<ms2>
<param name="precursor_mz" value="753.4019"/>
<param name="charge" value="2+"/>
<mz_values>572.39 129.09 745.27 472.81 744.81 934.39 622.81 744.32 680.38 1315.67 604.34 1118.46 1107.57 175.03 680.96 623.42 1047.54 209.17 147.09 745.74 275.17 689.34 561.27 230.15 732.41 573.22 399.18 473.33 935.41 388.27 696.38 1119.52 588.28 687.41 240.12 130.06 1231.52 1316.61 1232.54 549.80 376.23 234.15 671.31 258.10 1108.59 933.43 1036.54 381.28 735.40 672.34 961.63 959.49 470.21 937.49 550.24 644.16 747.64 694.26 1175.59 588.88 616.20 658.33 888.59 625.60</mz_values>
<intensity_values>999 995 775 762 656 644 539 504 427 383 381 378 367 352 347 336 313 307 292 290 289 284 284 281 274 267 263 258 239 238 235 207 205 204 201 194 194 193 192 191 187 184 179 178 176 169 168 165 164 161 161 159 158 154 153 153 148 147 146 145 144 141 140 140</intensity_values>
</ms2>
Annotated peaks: y1-H2O+ at 129.09, y1+ at 147.09, a2+ at 175.03, y2-NH3+ at 258.10, y2+ at 275.17, y3+ at 376.23, y5+ at 572.39, b5+ at 573.22, y10++ at 588.28, b12++ at 680.38, y6+ at 687.41, precursor-H2O++ at 744.32, y8+ at 933.43, b8+ at 934.39, b8+ M+1 at 935.41, y9+ at 1047.54, y10+ at 1175.59, b11+ at 1231.52
Best hit: DSQKNFVDPVTKK - 99%
PTMs: none; Chemical formula: C66H108N18O22; Calculated mass: 1504.7886 Da; Cleavages seen: 8 of 12; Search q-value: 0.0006; Protein: Desmoplakin (DSP, P15924); Observed mass: 1504.789 Da; Order not shown by the fragments: D1-Q3, F6-V7, P9-V10

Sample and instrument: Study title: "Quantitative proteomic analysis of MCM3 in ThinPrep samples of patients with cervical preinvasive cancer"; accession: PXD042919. Taxonomy: Homo sapiens. Experimental condition: material: cervical cytology cells (ThinPrep liquid-based sample); method: Orbitrap Fusion, DDA. Proteolysis: trypsin. MS2 resolution: low (0.5 m/z tolerance).